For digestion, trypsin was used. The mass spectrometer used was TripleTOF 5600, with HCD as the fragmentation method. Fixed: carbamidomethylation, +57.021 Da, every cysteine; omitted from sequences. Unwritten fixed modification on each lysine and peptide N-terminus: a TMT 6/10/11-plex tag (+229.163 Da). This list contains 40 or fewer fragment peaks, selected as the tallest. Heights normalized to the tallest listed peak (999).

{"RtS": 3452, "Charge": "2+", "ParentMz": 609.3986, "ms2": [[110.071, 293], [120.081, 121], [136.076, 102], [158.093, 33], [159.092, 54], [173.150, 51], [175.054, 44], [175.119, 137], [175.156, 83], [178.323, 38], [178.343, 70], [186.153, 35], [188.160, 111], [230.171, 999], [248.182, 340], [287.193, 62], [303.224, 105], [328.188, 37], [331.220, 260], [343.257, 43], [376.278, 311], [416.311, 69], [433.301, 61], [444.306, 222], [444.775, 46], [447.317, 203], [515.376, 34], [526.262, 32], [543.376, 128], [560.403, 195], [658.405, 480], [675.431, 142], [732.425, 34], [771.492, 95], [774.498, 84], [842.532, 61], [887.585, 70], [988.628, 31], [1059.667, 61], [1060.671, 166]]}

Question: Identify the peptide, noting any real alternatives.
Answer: TLVDIAK (98%)

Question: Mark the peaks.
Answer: 230.171 = intact tag | 303.224 = a1 | 328.188 = int(LVD) | 331.220 = b1 | 376.278 = y1 | 416.311 = a2 | 444.306 = b2 | 447.317 = y2 | 515.376 = a3 | 543.376 = b3 | 560.403 = y3 | 658.405 = b4 | 675.431 = y4 | 771.492 = b5 | 774.498 = y5 | 842.532 = b6 | 887.585 = y6